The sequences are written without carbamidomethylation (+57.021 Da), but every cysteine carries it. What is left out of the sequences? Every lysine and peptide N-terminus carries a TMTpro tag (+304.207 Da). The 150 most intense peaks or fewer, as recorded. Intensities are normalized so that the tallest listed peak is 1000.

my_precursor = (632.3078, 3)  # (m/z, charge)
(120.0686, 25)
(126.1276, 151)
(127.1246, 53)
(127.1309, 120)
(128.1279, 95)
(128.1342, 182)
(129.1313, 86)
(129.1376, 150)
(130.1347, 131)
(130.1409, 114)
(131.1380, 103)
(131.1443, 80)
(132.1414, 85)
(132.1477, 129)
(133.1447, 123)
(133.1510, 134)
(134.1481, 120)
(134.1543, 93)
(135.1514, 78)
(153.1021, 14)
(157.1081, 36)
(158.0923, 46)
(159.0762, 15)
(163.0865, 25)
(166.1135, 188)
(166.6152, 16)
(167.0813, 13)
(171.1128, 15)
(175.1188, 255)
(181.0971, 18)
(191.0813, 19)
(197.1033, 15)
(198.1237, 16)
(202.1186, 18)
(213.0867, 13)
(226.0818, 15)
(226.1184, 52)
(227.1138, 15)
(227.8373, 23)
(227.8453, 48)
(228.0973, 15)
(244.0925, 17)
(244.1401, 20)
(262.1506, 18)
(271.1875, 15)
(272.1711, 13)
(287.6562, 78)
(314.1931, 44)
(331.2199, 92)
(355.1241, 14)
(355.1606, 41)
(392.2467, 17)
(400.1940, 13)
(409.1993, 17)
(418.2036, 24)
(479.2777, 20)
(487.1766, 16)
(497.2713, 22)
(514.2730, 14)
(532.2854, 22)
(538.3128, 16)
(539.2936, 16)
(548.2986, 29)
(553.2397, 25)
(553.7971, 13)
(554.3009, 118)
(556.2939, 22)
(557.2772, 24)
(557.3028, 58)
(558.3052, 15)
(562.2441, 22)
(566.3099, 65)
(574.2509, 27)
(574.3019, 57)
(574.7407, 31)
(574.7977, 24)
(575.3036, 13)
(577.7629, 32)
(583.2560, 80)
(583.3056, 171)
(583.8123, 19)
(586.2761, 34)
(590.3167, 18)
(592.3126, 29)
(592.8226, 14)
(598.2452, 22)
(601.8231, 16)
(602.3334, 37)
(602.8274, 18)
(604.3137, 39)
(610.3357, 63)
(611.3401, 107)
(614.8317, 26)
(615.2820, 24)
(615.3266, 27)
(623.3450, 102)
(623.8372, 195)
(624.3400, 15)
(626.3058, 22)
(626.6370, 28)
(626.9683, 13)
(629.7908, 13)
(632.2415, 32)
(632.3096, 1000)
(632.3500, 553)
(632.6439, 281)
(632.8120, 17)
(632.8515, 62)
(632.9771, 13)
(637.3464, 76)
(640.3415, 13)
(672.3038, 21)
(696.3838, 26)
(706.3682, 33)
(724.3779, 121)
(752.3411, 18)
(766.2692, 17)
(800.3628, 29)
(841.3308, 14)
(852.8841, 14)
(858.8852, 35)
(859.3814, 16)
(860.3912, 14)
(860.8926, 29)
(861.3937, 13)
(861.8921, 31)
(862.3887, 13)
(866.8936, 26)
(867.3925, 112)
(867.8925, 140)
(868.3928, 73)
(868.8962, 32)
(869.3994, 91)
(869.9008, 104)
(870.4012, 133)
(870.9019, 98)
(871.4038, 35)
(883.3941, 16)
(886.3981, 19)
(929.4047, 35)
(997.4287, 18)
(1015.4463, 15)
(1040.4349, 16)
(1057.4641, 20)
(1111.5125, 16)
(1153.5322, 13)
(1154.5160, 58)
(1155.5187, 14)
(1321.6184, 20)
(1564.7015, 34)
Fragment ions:
175.1188  y(1) +R
331.2199  y(2) +R
166.1135  y(2)^2
574.3019  y(4) +QD
287.6562  y(4)^2
409.1993  y(6)^2 +QD
586.2761  y(9)^2 +PQE
629.7908  y(10)^2 +S
752.3411  y(13)^2 +SSA
392.2467  b(1) +S
479.2777  b(2) +S
566.3099  b(3) +S
637.3464  b(4) +A
724.3779  b(5) +S
1321.6184  b(10)
1564.7015  b(12) +QD
157.1081  y(1)-18
158.0923  y(1)-17
314.1931  y(2)-17
556.2939  y(4)-18
557.2772  y(4)-17
672.3038  y(5)-17
800.3628  y(6)-17
400.1940  y(6)-18^2
929.4047  y(7)-17
1057.4641  y(8)-17
1153.5322  y(9)-18
1154.5160  y(9)-17
577.7629  y(9)-17^2
548.2986  b(3)-18
706.3682  b(5)-18
538.3128  a(3)
696.3838  a(5)
626.3058  precursor-18^3
626.6370  precursor-17^3
632.3096  precursor^3
355.1606  int. PQE
487.1766  int. QDQD
598.2452  int. PQEQD
126.1276  tag reporter
127.1246  tag reporter
127.1309  tag reporter
128.1279  tag reporter
128.1342  tag reporter
129.1313  tag reporter
129.1376  tag reporter
130.1347  tag reporter
130.1409  tag reporter
131.1380  tag reporter
131.1443  tag reporter
132.1414  tag reporter
132.1477  tag reporter
133.1447  tag reporter
133.1510  tag reporter
134.1481  tag reporter
134.1543  tag reporter
135.1514  tag reporter
166.6152  y(2)^2 13C
575.3036  y(4) 13C
626.9683  precursor-17^3 13C
632.6439  precursor^3 13C
632.9771  precursor^3 13C2
1155.5187  y(9)-17 13C
Possible identities:
* SSSASPQEQDQDRR (confidence 0.99)
Chemical formula: C68[13C]7H124N24[15N]2O31
Theoretical neutral mass: 1893.9101 Da
Precursor error: -4.5 ppm
Intensity explained: 58%
Backbone bonds with an ion: 9 of 13
Species: Homo sapiens
Observed mass: 1893.902 Da
Residues the ladder does not order: P6-E8, Q9-D10, Q11-D12

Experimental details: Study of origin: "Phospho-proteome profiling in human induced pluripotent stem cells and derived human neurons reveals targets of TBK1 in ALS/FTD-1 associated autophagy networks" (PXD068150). The sample under study is from Homo sapiens. Sample conditions: method: TMTpro 18-plex, Orbitrap HCD MS2. Enzyme used for proteolysis: trypsin. Fragmentation used: HCD.